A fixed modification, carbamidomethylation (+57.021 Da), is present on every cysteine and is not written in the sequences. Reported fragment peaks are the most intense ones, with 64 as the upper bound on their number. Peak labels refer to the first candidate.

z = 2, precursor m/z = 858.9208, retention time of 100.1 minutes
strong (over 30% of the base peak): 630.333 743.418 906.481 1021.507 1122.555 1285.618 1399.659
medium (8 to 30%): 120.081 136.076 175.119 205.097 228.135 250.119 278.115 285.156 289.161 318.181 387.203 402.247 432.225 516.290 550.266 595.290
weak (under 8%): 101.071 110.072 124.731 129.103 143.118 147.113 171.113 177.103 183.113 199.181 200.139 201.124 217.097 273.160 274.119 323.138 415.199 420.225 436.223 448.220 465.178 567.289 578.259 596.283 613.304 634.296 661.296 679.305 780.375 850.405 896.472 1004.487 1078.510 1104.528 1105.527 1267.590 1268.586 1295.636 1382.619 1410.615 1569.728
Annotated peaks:
120.081 Imm-F
136.076 Imm-Y
143.118 int(GL-CO)
171.113 int(GL)
175.119 y1
177.103 a2
200.139 int(LN-CO)
205.097 b2
228.135 int(LN)
250.119 int(NY-CO)
278.115 int(NY)
285.156 int(GLN)
289.161 y2
318.181 b3
402.247 y3
415.199 b4-NH3
432.225 b4
448.220 int(GLNY)
516.290 y4
567.289 a5
578.259 b5-NH3
595.290 b5
613.304 y5-NH3
630.333 y5
679.305 b6-NH3
743.418 y6
850.405 prec-NH3²⁺
906.481 y7
1004.487 y8-NH3
1021.507 y8
1105.527 y9-NH3
1122.555 y9
1268.586 y10-NH3
1285.618 y10
1399.659 y11
Sequences that fit: {"FGLNYTDYLNNLNR": "almost certain"}
Modifications: none; Calculated mass: 1715.8267 Da; Share of listed intensity explained: 81%; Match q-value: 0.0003; From protein: Putative beta-glucosidase (RchiOBHm_Chr2g0174751, A0A2P6S6A5); Residues: 538-551; Precursor neutral mass: 1715.827 Da

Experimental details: Sample species: Rosa x damascena. Proteins lysed in SDS buffer by boiling, quantified by BCA, 20 µg separated by 12% SDS-PAGE, gel sliced into molecular-weight fractions, reduced, alkylated, in-gel trypsin digested, peptides extracted; LC-MS/MS on Q Exactive. The sample: material: stem cell-derived exosome; extract: SDS-PAGE in-gel tryptic digest. Proteins were subjected to digestion with trypsin. Recorded on Q Exactive.